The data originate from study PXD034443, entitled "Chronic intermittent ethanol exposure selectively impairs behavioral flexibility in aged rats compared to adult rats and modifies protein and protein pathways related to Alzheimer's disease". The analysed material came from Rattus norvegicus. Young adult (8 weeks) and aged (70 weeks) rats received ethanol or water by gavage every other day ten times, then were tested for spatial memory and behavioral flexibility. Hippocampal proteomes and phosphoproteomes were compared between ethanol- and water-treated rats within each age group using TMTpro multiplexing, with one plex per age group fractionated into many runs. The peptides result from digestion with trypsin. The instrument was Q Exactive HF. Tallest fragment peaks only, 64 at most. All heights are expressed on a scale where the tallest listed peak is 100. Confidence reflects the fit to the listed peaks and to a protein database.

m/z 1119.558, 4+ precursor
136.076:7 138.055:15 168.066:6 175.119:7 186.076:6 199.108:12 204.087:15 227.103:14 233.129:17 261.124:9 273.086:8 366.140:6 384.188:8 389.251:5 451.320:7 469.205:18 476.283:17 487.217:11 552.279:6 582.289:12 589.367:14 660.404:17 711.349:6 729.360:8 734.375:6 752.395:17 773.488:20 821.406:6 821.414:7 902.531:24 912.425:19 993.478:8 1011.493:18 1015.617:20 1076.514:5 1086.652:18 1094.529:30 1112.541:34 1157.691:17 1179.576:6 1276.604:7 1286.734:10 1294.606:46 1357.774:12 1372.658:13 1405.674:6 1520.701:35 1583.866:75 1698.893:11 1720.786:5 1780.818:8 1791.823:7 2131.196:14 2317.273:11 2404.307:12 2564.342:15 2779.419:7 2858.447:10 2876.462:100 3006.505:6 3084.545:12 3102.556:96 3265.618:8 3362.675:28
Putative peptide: TPNAPASLC[Carbamidomethyl]VTPYPEPSEC[Carbamidomethyl]SWK[TMTpro]DPEAEAALELALSITR 0.99
Chemical formula: C190[13C]7H309N47[15N]2O65S2
Explained intensity: 52%
Backbone bonds with an ion: 27 of 37
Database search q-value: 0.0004
Precursor neutral mass: 4474.203 Da
Stretches of unproven order: T1-P2, N3-A4, P5-A6, S7-L8, P12-Y13, E15-E18, P24-E25, I36-T37
Annotated peaks:
136.076 7 imm Y
138.055 15 n/a
168.066 6 n/a
175.119 7 y1
186.076 6 n/a
199.108 12 b2
204.087 15 n/a
227.103 14 internal PE
233.129 17 internal PY-CO
261.124 9 internal PY
273.086 8 n/a
366.140 6 n/a
384.188 8 b4
389.251 5 y3
451.320 7 n/a
469.205 18 n/a
476.283 17 y4
487.217 11 internal PYPE
552.279 6 b6
582.289 12 n/a
589.367 14 y5
660.404 17 y6
711.349 6 n/a
729.360 8 n/a
734.375 6 n/a
752.395 17 b8
773.488 20 y7
821.406 6 n/a
821.414 7 n/a
902.531 24 y8
912.425 19 b9
993.478 8 b10-H2O
1011.493 18 b10
1015.617 20 y9
1076.514 5 n/a
1086.652 18 y10
1094.529 30 b11-H2O
1112.541 34 b11
1157.691 17 y11
1179.576 6 n/a
1276.604 7 n/a
1286.734 10 y12
1294.606 46 n/a
1357.774 12 y13
1372.658 13 b13
1405.674 6 n/a
1520.701 35 n/a
1583.866 75 y15
1698.893 11 y16
1720.786 5 n/a
1780.818 8 n/a
1791.823 7 n/a
2131.196 14 y17
2317.273 11 y18
2404.307 12 y19
2564.342 15 y20
2779.419 7 n/a
2858.447 10 n/a
2876.462 100 n/a
3006.505 6 y24
3084.545 12 n/a
3102.556 96 n/a
3265.618 8 n/a
3362.675 28 n/a